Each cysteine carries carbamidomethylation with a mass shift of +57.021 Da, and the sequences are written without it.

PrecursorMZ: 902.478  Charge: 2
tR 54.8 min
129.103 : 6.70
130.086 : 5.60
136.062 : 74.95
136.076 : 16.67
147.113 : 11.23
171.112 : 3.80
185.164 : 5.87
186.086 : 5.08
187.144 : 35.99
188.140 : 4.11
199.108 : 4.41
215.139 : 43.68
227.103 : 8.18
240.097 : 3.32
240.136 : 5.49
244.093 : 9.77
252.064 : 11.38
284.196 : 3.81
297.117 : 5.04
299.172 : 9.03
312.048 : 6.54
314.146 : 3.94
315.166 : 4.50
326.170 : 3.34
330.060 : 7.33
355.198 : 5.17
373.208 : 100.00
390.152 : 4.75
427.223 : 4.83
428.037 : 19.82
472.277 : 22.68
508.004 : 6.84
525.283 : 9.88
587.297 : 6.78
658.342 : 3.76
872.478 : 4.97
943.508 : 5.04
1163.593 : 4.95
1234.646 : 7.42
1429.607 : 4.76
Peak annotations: 147.113: y1, 373.208: y3, 472.277: y4, 658.342: y6, 872.478: y8, 943.508: y9, 1163.593: y11, 215.139: b2, 129.103: y1-18, 130.086: y1-17, 355.198: y3-18, 187.144: a2, 171.112: int(LG), 186.086: int(GQ), 199.108: int(PE-28), 227.103: int(PE), 284.196: int(LLG), 299.172: int(LGQ), 314.146: int(GQQ), 326.170: int(VPE), 136.076: immonium Y
Shortlist:
- TLLGQQGYATLADVPEK | 0.99
Share of listed intensity explained: 60% | Cleavages seen: 8 of 16

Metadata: Enzyme used for proteolysis: trypsin.